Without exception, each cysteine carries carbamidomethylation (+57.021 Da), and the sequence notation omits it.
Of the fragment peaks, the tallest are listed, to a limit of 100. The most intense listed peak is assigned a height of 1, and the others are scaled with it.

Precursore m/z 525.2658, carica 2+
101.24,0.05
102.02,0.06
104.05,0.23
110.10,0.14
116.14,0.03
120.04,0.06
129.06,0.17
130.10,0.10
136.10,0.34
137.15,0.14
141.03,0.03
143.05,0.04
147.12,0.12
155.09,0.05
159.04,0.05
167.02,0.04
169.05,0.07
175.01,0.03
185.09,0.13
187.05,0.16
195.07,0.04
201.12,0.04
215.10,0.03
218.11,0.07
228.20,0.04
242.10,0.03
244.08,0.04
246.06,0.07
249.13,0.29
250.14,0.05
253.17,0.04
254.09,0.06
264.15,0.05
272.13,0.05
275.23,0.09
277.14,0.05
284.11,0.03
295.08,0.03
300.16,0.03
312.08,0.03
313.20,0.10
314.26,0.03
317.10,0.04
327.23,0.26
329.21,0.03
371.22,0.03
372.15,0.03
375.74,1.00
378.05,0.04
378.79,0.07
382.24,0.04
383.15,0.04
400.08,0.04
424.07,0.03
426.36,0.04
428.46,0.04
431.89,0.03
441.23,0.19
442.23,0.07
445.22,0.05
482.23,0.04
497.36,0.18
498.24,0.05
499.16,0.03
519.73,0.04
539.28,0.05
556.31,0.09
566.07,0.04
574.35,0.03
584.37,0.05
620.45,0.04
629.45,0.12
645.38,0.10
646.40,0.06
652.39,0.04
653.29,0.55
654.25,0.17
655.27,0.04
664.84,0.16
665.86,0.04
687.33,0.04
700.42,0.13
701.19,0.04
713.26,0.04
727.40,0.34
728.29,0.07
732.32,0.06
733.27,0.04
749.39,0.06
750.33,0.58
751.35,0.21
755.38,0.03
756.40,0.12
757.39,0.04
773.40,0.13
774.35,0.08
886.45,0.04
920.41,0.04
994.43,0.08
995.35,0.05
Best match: EGIPPDQQR(+10), probability 0.99
Modifications: a heavy SILAC label on R9
Formula: C37[13C]6H70N10[15N]4O16
Calculated mass: 1048.5177 Da
Explained intensity: 41%
Precursor neutral mass: 1048.517 Da
Order not shown by the fragments: none
Fragment matches:
a1 102.02
a2 159.04
b2-H2O 169.05
y1 185.09
b2 187.05
a3 272.13
b3 300.16
y2 313.20
y5(2+) 327.23
y6(2+) 375.74
y3 441.23
y3 M+1 442.23
y4 556.31
y5 653.29
y5 M+1 654.25
y6-H2O 732.32
y6 750.33
y6 M+1 751.35
y8 920.41

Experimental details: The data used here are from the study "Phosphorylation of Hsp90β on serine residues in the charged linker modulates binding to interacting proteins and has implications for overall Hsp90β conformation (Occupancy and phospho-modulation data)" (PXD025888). Organism: Homo sapiens. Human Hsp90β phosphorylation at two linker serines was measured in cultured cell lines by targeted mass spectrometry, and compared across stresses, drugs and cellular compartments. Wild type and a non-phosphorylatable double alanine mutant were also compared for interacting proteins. Instrument | Orbitrap Fusion. Fragment tolerance: 0.5 m/z.